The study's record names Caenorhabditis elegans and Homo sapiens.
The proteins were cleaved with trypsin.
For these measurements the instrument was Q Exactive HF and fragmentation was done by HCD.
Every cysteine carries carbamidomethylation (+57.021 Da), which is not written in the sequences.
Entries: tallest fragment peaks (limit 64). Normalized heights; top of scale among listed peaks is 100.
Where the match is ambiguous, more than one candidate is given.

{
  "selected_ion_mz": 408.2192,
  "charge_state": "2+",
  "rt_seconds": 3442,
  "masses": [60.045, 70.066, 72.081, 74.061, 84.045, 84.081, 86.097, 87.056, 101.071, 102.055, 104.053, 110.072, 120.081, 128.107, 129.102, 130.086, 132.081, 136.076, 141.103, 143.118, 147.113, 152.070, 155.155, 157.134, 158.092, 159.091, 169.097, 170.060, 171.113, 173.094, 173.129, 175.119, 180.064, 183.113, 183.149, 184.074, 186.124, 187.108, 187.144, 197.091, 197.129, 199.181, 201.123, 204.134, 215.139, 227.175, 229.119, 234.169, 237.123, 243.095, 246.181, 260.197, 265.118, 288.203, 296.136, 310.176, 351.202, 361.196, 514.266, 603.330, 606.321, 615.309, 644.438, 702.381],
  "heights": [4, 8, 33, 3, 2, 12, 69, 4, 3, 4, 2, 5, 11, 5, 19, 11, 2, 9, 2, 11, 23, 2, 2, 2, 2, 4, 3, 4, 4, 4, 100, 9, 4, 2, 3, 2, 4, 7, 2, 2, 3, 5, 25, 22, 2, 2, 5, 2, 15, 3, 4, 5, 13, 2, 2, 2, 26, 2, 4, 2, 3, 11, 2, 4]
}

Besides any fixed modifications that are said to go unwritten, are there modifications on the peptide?
The answer is no.

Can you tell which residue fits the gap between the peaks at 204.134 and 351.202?
A residue mass of 147.068, that of phenylalanine (F), matches the observed gap of 147.068.

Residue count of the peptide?
7 residues in total.

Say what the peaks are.
147.113 y1 +K
204.134 y2 +G
351.202 y3 +F
514.266 y4 +Y
615.309 y5 +T
201.123 b2 +LS
129.102 y1-H2O
130.086 y1-NH3
186.124 y2-H2O
187.108 y2-NH3
183.113 b2-H2O
173.129 a2
237.123 TY-CO internal
265.118 TY internal
60.045 imm. S
74.061 imm. T
84.081 imm. K-NH3
86.097 imm. L/I
120.081 imm. F
136.076 imm. Y

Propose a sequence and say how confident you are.
LSTYFGK
Reliability: confident

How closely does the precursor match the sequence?
The theoretical value, m/z 408.2185, yields a relative error of +1.6 ppm.

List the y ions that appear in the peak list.
y1, y2, y3, y4 and y5.

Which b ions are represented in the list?
b2.